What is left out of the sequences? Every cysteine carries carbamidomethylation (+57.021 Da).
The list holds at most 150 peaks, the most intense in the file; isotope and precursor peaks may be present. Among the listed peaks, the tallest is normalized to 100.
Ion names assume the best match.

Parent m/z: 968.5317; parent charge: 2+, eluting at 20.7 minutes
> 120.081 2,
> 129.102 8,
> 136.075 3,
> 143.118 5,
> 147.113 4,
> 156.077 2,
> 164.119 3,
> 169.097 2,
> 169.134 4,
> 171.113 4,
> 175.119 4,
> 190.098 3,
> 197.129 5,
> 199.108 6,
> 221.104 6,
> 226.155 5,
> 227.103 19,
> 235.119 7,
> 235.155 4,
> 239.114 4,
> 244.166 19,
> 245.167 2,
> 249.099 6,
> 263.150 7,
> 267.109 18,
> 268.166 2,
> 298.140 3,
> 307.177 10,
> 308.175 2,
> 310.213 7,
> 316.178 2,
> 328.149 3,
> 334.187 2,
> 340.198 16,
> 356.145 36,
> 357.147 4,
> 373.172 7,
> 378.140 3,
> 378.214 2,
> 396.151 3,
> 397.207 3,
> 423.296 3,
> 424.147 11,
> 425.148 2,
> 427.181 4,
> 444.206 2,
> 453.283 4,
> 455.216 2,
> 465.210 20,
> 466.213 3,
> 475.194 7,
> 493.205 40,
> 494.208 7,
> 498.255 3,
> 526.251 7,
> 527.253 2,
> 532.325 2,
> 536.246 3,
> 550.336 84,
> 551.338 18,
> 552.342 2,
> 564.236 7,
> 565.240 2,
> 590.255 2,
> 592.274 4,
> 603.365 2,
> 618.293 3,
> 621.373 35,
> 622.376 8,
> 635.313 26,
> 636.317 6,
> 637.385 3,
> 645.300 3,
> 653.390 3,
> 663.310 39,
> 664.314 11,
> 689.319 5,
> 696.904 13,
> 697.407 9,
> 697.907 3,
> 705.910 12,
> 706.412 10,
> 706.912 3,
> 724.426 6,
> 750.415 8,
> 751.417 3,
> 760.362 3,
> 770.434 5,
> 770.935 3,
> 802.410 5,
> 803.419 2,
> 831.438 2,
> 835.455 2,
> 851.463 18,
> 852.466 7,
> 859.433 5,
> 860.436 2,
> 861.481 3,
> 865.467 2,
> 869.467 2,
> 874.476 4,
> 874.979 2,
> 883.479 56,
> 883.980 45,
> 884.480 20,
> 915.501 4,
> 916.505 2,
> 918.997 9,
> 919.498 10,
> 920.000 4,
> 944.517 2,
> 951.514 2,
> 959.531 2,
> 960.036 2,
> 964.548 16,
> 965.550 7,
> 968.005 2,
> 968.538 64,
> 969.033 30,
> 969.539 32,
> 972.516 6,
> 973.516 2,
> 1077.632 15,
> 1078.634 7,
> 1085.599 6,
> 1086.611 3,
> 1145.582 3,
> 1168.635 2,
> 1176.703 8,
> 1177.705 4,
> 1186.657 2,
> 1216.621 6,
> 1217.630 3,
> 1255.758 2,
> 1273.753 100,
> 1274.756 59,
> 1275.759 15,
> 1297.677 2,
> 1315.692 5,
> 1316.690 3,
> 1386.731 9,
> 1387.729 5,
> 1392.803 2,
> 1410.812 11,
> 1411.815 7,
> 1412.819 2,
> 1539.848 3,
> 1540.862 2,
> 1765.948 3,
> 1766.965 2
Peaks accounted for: no assignments
Possible sequences: unidentified
Precursor neutral mass: 1935.049 Da

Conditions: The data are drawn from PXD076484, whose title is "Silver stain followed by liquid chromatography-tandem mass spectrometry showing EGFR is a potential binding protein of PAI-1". The origin of the sample is Homo sapiens. The sample: strain: Panc-1; material: pancreatic ductal adenocarcinoma cells; treatment: pull-down with bait Flag-PAI-1; extract: anti-Flag immunoprecipitate. Proteolysis: trypsin. Spectra were recorded on Q Exactive Plus using HCD fragmentation.